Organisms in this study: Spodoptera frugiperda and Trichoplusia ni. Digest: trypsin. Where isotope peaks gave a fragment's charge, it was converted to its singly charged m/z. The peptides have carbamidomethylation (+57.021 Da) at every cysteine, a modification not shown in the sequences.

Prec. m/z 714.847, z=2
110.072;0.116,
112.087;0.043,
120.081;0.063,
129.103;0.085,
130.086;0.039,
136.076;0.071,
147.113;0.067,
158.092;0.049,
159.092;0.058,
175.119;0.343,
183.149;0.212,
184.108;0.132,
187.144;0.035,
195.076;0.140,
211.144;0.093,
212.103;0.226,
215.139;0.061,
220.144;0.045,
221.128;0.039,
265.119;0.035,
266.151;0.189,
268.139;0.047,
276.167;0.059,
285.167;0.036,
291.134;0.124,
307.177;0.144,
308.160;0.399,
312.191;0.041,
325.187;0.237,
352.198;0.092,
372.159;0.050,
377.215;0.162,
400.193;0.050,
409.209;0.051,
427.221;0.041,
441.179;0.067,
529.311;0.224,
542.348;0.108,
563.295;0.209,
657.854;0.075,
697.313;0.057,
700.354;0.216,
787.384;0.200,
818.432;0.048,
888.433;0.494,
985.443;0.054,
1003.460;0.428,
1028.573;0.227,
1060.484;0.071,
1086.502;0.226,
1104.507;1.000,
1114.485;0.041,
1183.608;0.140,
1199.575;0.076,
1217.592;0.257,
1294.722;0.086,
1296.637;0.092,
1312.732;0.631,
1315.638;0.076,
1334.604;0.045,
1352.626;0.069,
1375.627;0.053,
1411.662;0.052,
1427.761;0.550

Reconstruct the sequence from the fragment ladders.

Since the precursor at m/z 714.847 has charge 2+, its neutral mass is 1427.679 Da.

y ladder, read from the C-terminal end, beginning with water plus a proton (19.018):
y1 175.119: +156.101 = R
y2 276.167: +101.048 = T
y3 377.215: +101.048 = T
y4 563.295: +186.080 = W
y5 700.354: +137.059 = H
y6 787.384: +87.030 = S
y7 888.433: +101.049 = T
y8 1003.460: +115.027 = D
y9 1104.507: +101.047 = T
y10 1217.592: +113.085 = L/I
Beyond the last y ion, up to the whole peptide (MH+): 211.09 = a mass that would fit N + P

The b ions, taken from the N-terminus, build up from a proton (1.007):
b2 212.103: +211.096 = a mass that would fit N + P
b3 325.187: +113.084 = L/I

That gives (211.096 Da)LTDTSHWTTR; these steps do not settle the rest. Mass does not tell L from I, so L stands for either.

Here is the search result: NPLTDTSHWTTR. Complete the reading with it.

211.096 = NP (calculated 211.096)
The peptide's calculated mass is 1427.679 Da.

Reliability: 99%
Peak assignments: imm(H) (110.072), imm(R-17) (112.087), y_1-17 (158.092), imm(W) (159.092), y_1 (175.119), internal PL-28 (183.149), a_2 (184.108), internal LT-28 (187.144), b_2-17 (195.076), internal PL (211.144), b_2 (212.103), internal LT (215.139), y_2 (276.167), b_3-18 (307.177), b_3-17 (308.160), internal PLT (312.191), b_3 (325.187), y_3 (377.215), b_4-17 (409.209), internal PLTD (427.221), y_4 (563.295), y_5 (700.354), y_6 (787.384), y_7 (888.433), y_8-18 (985.443), y_8 (1003.460), y_9-18 (1086.502), y_9 (1104.507), y_10-18 (1199.575), y_10 (1217.592), y_11-18 (1296.637)